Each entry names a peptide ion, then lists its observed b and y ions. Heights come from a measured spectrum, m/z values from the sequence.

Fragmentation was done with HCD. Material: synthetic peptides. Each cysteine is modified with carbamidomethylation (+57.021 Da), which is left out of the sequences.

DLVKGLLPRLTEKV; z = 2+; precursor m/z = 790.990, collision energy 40
118.086=2.0 y1
229.118=90.0 b2
246.181=13.0 y2
328.187=7.0 b3
375.224=2.0 y3
456.282=1.0 b4
476.271=3.0 y4
513.303=12.0 b5
589.356=3.0 y5
626.387=3.0 b6
627.401=11.0 y11++
745.457=2.0 y6
842.509=48.0 y7
955.594=24.0 y8
992.625=1.0 b9
1068.678=16.0 y9
1125.699=100.0 y10
1253.794=39.0 y11
1352.862=6.0 y12

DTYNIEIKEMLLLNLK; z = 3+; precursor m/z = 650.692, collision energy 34
147.113=61.3 y1
217.082=66.1 b2
260.197=48.4 y2
374.240=74.2 y3
380.145=4.8 b3
487.324=93.6 y4
494.188=14.5 b4
551.339=45.2 y9++
600.408=100.0 y5
607.272=16.1 b5
607.881=22.6 y10++
672.402=24.2 y11++
713.492=74.2 y6
728.944=29.0 y12++
736.315=8.1 b6
785.965=48.4 y13++
844.532=54.8 y7
849.399=6.5 b7
867.497=51.6 y14++
902.482=6.5 b15++
973.575=90.3 y8
1101.670=53.2 y9
1106.536=21.0 b9
1214.754=24.2 y10
1237.577=6.5 b10
1343.797=19.4 y11

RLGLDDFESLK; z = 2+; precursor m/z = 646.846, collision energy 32
147.113=79.0 y1
260.197=29.0 y2
270.192=3.0 b2
327.214=1.0 b3
335.680=2.0 b6++
347.229=40.0 y3
409.214=4.0 b7++
440.298=7.0 b4
473.735=6.0 b8++
476.271=6.0 y4
517.251=5.0 b9++
555.325=33.0 b5
623.340=19.0 y5
670.352=100.0 b6
738.367=10.0 y6
817.420=40.0 b7
853.394=2.0 y7
946.463=61.0 b8
1023.499=5.0 y9
1033.495=65.0 b9
1136.583=3.0 y10
1146.579=26.0 b10

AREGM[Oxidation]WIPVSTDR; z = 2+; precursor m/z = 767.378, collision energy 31
175.119=100.0 y1
228.146=9.0 b2
290.146=4.0 y2
357.188=8.0 b3
374.166=4.0 b6++
391.194=4.0 y3
478.226=7.0 y4
577.294=3.0 y5
674.347=69.0 y6
747.324=5.0 b6
787.431=15.0 y7
860.408=22.0 b7
973.510=15.0 y8
1056.530=10.0 b9
1143.562=4.0 b10
1177.567=3.0 y10
1306.610=5.0 y11
1359.636=25.0 b12

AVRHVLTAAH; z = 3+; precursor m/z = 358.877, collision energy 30
156.077=100.0 y1
171.113=2.0 b2
227.114=31.0 y2
232.640=20.0 b4++
282.174=11.0 b5++
298.151=14.0 y3
327.214=33.0 b3
338.716=7.0 b6++
374.709=1.0 y7++
389.240=6.0 b7++
399.199=30.0 y4
424.759=4.0 b8++
452.759=2.0 y8++
464.273=87.0 b4
502.293=2.0 y9++
512.283=14.0 y5
563.341=27.0 b5
676.425=2.0 b6
777.473=2.0 b7
848.510=2.0 b8

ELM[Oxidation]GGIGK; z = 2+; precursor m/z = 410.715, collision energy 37
147.113=24.0 y1
204.134=100.0 y2
243.134=3.0 b2
289.652=1.0 y6++
317.218=16.0 y3
374.240=14.0 y4
431.261=50.0 y5
578.297=14.0 y6

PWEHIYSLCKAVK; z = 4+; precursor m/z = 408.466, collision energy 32
147.113=90.0 y1
246.181=31.0 y2
275.624=29.0 b4++
284.139=28.0 b2
303.176=12.0 y5++
317.218=53.0 y3
332.166=16.0 b5++
359.718=12.0 y6++
403.234=23.0 y7++
413.182=39.0 b3
413.698=14.0 b6++
445.313=27.0 y4
457.214=32.0 b7++
462.561=4.0 b11+++
484.765=37.0 y8++
511.934=4.0 y12+++
550.241=100.0 b4
605.344=55.0 y5
663.325=28.0 b5
718.428=26.0 y6
805.460=44.0 y7
826.388=15.0 b6
913.420=22.0 b7
968.523=24.0 y8
1081.607=5.0 y9

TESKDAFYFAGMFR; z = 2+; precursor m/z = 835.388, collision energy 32
175.119=16.0 y1
231.098=27.0 b2
318.130=9.0 b3
322.187=3.0 y2
446.225=2.0 b4
510.249=18.0 y4
561.251=24.0 b5
581.286=28.0 y5
632.289=12.0 b6
676.826=13.0 y11++
720.342=25.0 y12++
728.355=48.0 y6
779.357=6.0 b7
784.864=2.0 y13++
891.418=78.0 y7
942.420=2.0 b8
1038.487=64.0 y8
1109.524=61.0 y9
1224.551=100.0 y10
1352.646=9.0 y11
1439.678=15.0 y12

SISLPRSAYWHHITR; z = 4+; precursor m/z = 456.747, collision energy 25
201.123=5.0 b2
263.658=3.0 y4++
332.188=2.0 y5++
389.251=3.0 y3
475.250=4.0 y11+++
512.944=2.0 y12+++
526.310=6.0 y4
541.955=100.0 y13+++
542.278=80.0 y8++
579.650=3.0 y14+++
663.369=1.0 y5
712.371=3.0 y11++

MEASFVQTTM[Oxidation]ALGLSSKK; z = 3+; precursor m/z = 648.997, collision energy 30
147.113=12.0 y1
261.090=82.0 b2
275.208=2.0 y2
332.127=17.0 b3
362.240=4.0 y3
402.253=2.0 y8++
419.159=2.0 b4
449.272=16.0 y4
475.771=3.0 y9++
526.294=3.0 y10++
562.356=6.0 y5
566.228=2.0 b5
576.818=8.0 y11++
619.377=39.0 y6
640.848=25.0 y12++
665.296=3.0 b6
690.382=34.0 y13++
732.461=17.0 y7
763.916=22.0 y14++
803.499=19.0 y8
807.432=37.0 y15++
842.951=100.0 y16++
907.472=43.0 y17++
950.534=18.0 y9
1051.582=15.0 y10
1152.629=29.0 y11
1280.688=21.0 y12
1379.756=2.0 y13

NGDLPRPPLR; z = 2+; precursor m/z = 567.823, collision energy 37
172.072=25.0 b2
175.119=63.0 y1
287.099=39.0 b3
368.235=15.0 y6++
385.256=2.0 y3
400.183=4.0 b4
424.777=100.0 y7++
482.309=37.0 y4
510.801=2.0 y9++
653.337=12.0 b6
735.462=7.0 y6
960.526=15.0 b9

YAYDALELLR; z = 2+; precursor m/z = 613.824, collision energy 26
175.119=13.0 y1
235.108=93.0 b2
288.203=23.0 y2
398.171=10.0 b3
401.287=14.0 y3
496.774=19.0 y8++
513.198=14.0 b4
530.330=34.0 y4
532.293=2.0 y9++
584.235=6.0 b5
643.414=36.0 y5
697.319=3.0 b6
714.451=43.0 y6
826.362=2.0 b7
829.478=61.0 y7
939.446=2.0 b8
992.541=100.0 y8
1063.578=25.0 y9

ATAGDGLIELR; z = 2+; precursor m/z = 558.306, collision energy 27
173.092=44.0 b2
175.119=6.0 y1
288.203=15.0 y2
301.151=6.0 b4
408.235=1.0 y7++
416.178=8.0 b5
417.246=26.0 y3
436.745=1.0 y8++
472.264=13.0 y9++
473.199=1.0 b6
522.788=11.0 y10++
530.330=52.0 y4
586.283=5.0 b7
643.414=12.0 y5
699.367=1.0 b8
700.435=52.0 y6
815.462=29.0 y7
872.484=88.0 y8
943.521=100.0 y9
1044.568=3.0 y10